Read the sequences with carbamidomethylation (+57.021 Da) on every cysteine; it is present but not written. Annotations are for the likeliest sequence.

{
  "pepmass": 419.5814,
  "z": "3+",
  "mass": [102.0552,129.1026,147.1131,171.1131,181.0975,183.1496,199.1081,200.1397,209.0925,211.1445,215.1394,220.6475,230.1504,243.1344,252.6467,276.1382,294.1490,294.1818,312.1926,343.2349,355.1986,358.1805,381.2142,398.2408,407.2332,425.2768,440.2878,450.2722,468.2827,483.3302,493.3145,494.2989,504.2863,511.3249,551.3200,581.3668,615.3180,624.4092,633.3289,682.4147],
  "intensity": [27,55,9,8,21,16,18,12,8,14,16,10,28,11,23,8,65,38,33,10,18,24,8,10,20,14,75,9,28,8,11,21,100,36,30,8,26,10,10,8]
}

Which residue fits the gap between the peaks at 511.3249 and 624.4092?
The step is 113.0843; leucine or isoleucine (L/I) has residue mass 113.0841 and matches it.

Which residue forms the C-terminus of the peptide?
Lysine, K.

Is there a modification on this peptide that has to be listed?
Yes, this peptide carries oxidation on M10.

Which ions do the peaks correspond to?
147.11 is y1+ +K | 294.15 is y2+ +M(ox) | 407.23 is y3+ +I | 504.29 is y4+ +P | 252.65 is y4++ | 633.33 is y5+ +E | 200.14 is b2+ +AK | 398.24 is b4+ +PT | 511.32 is b5+ +I | 624.41 is b6+ +L | 129.10 is y1-H2O+ | 230.15 is y2-CH4SO+ | 276.14 is y2-H2O+ | 343.23 is y3-CH4SO+ | 440.29 is y4-CH4SO+ | 220.65 is y4-CH4SO++ | 615.32 is y5-H2O+ | 682.41 is y6-CH4SO+ | 381.21 is b4-NH3+ | 493.31 is b5-H2O+ | 494.30 is b5-NH3+ | 483.33 is a5+ | 171.11 is internal PT-CO | 181.10 is internal PT-H2O | 183.15 is internal PI-CO | 199.11 is internal PT | 211.14 is internal PI | 215.14 is internal TI | 243.13 is internal LE | 294.18 is internal PTI-H2O | 312.19 is internal PTI | 358.18 is internal PIM(ox) | 425.28 is internal PTIL | 102.06 is imm. E

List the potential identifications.
#1 AKPTILEPIM(ox)K, probability 99%

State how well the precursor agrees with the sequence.
Calculated m/z 419.5809 implies an error of +1.1 ppm.

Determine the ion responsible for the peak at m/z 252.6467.
The peak at m/z 252.6467 belongs to y4++, i.e. the last 4 residues (PIMK), charge 2+.

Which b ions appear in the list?
b2, b4, b5 and b6.